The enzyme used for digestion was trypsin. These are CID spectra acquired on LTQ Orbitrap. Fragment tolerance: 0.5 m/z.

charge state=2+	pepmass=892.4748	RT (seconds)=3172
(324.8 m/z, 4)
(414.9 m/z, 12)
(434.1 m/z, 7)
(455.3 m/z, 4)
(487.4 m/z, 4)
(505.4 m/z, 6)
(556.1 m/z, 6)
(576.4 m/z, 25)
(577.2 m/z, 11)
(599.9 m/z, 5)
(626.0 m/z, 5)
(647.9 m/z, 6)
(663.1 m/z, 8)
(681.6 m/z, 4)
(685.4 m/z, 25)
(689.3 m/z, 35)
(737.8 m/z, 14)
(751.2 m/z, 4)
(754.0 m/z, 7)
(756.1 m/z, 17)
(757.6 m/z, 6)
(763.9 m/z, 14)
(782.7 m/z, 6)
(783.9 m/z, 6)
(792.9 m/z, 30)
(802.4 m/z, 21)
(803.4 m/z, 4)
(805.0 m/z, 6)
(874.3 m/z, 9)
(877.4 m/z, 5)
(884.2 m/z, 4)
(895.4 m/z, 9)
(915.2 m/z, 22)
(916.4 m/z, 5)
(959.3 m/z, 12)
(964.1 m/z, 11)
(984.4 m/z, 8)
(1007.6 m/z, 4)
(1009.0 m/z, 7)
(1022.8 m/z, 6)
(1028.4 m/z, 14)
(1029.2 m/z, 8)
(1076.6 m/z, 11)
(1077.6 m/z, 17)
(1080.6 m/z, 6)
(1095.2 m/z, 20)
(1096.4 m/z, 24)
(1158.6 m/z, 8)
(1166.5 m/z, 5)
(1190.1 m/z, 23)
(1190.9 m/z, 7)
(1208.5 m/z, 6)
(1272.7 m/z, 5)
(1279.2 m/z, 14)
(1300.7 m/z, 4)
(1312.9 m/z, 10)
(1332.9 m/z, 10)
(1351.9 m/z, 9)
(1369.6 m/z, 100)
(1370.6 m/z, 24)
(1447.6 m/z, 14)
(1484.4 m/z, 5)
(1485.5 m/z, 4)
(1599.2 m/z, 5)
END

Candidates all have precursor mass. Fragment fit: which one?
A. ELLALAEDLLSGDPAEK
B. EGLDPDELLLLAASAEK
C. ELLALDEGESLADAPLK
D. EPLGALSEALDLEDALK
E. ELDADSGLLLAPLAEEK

B, namely EGLDPDELLLLAASAEK. For the b and y ions, the match counts are 0 for A, 16 for B, 0 for C, 3 for D and 3 for E.

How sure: confident
Peak assignments:
* 414.9 = b4
* 434.1 = y4
* 685.4 = y13++
* 689.3 = y7
* 756.1 = b7
* 802.4 = y8
* 803.4 = y8 M+1
* 915.2 = y9
* 916.4 = y9 M+1
* 1028.4 = y10
* 1095.2 = b10
* 1208.5 = b11
* 1272.7 = y12
* 1369.6 = y13
* 1370.6 = y13 M+1